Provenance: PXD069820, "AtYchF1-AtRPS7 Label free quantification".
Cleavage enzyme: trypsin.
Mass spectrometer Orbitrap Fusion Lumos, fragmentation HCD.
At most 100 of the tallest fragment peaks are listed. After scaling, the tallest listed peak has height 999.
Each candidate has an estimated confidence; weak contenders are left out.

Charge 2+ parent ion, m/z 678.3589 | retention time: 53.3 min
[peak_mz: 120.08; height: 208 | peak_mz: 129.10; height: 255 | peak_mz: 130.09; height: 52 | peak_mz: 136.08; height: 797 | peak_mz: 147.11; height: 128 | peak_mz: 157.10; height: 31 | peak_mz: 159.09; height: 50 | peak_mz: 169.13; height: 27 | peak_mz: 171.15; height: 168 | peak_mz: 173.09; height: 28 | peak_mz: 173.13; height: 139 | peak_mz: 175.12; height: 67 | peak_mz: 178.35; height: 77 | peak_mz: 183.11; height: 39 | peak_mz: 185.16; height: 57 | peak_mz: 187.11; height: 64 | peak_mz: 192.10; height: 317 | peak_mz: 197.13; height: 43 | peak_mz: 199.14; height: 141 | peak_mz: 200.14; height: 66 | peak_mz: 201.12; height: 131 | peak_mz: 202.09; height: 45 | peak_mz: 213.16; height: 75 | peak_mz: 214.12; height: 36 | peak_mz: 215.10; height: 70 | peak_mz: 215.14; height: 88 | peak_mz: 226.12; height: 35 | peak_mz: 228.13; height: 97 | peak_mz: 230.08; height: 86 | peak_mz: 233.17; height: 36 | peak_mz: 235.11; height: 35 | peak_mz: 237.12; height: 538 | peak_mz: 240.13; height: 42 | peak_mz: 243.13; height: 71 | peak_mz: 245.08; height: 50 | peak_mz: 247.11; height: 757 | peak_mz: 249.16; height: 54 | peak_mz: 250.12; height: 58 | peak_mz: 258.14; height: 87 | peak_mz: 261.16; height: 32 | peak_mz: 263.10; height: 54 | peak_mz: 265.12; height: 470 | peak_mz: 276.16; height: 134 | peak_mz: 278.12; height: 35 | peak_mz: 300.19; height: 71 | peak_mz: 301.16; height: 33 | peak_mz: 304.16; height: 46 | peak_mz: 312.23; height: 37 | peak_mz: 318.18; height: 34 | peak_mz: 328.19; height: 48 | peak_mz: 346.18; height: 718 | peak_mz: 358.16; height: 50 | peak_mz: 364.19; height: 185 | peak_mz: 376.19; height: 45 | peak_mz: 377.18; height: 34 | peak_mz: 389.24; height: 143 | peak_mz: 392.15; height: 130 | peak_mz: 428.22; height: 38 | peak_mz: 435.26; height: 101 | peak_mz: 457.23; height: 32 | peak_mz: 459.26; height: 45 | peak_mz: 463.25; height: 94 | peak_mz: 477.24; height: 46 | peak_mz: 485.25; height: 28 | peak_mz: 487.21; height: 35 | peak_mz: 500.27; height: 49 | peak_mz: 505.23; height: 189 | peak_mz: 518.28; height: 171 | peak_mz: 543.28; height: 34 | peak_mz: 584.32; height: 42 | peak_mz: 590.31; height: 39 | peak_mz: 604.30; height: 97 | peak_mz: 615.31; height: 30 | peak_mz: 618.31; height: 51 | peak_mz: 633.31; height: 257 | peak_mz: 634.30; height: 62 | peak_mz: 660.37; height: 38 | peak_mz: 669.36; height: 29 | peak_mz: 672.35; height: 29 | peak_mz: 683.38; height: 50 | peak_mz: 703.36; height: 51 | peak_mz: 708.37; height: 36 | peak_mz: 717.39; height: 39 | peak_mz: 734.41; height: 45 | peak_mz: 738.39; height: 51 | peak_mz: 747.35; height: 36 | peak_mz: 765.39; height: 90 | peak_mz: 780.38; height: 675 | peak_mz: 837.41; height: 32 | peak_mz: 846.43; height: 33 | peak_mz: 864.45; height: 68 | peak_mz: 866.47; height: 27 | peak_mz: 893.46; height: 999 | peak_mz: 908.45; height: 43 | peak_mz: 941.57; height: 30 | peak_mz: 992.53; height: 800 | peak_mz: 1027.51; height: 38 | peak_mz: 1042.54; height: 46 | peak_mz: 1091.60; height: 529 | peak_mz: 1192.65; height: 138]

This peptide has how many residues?
The peptide is 11 residues long.

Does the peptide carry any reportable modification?
Modifications to report: none.

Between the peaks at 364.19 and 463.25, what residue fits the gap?
The separation is 99.06, consistent with valine (V) at residue mass 99.07.

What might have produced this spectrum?
YTVVLFDEIEK
Probability correct: 99%

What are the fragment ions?
120.08 imm. F | 129.10 y1-H2O | 130.09 y1-NH3 | 136.08 imm. Y | 147.11 y1 | 171.15 internal VV-CO | 173.13 internal TV-CO | 183.11 internal TV-H2O | 185.16 internal VL-CO | 199.14 internal VV | 201.12 internal TV | 213.16 internal VL | 215.14 internal EI-CO | 233.17 internal LF-CO | 235.11 internal FD-CO | 237.12 a2 | 243.13 internal EI | 245.08 internal DE | 247.11 b2-H2O | 258.14 y2-H2O | 261.16 internal LF | 263.10 internal FD | 265.12 b2 | 276.16 y2 | 300.19 internal TVV | 312.23 internal VVL | 346.18 b3-H2O | 358.16 internal DEI | 364.19 b3 | 376.19 internal LFD | 389.24 y3 | 392.15 internal FDE | 435.26 a4 | 463.25 b4 | 500.27 y4-H2O | 505.23 internal LFDE | 518.28 y4 | 633.31 y5 | 780.38 y6 | 893.46 y7 | 992.53 y8 | 1091.60 y9 | 1192.65 y10

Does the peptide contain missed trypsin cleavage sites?
No missed cleavages.

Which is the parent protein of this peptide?
Chaperone protein ClpC1, chloroplastic (CLPC1, Q9FI56), residues 711 to 721.